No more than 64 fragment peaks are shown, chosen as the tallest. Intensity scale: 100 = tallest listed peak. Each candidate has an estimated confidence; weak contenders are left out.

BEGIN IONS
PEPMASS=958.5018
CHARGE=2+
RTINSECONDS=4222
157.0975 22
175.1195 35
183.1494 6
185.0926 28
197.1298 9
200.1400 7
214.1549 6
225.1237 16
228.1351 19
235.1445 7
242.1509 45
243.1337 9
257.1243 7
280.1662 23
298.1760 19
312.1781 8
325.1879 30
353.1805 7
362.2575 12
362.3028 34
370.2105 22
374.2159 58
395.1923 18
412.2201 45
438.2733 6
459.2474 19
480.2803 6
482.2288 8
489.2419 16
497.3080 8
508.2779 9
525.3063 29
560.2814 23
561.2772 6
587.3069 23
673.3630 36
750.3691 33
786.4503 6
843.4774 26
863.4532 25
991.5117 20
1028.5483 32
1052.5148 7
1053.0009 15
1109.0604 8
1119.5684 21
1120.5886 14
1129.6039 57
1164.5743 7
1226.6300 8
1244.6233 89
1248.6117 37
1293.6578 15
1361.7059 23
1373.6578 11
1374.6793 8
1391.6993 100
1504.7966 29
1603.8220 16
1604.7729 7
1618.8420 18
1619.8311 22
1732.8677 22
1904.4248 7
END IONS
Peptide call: SPLNLFDTANGLIADAQR
P(correct): 99%
Other possibilities: none close
Monoisotopic mass: 1914.9799 Da
Intensity explained: 59%
Bonds covered: 14 of 17
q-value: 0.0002
Source protein: Major vault protein beta (mvpB, P54659)
Organism: Dictyostelium discoideum
Residues whose order the peaks leave open: S1-P2, A9-N10, A16-Q17
Fragment ions:
175.1195  y1
374.2159  y3
489.2419  y4
560.2814  y5
673.3630  y6
786.4503  y7
843.4774  y8
1028.5483  y10
1129.6039  y11
1244.6233  y12
1391.6993  y13
1504.7966  y14
1618.8420  y15
185.0926  b2
298.1760  b3
412.2201  b4
525.3063  b5
1226.6300  y12-H2O
1374.6793  y13-NH3
280.1662  b3-H2O
395.1923  b4-NH3
508.2779  b5-NH3
157.0975  a2
497.3080  a5
200.1400  LN-CO internal
228.1351  LN internal
325.1879  PLN internal
438.2733  PLNL internal

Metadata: The analysed material came from Dictyostelium discoideum. The study identifies the PripA-TbcrA complex acting as a Rab GAP cascade during macropinosome maturation in Dictyostelium. Proteins bound to PripA-GFP were pulled down with anti-GFP beads, separated by SDS-PAGE, and each lane was cut into three slices for LC-MS/MS. Proteolysis was carried out with trypsin. The spectra come from Q Exactive, and fragmentation was by HCD.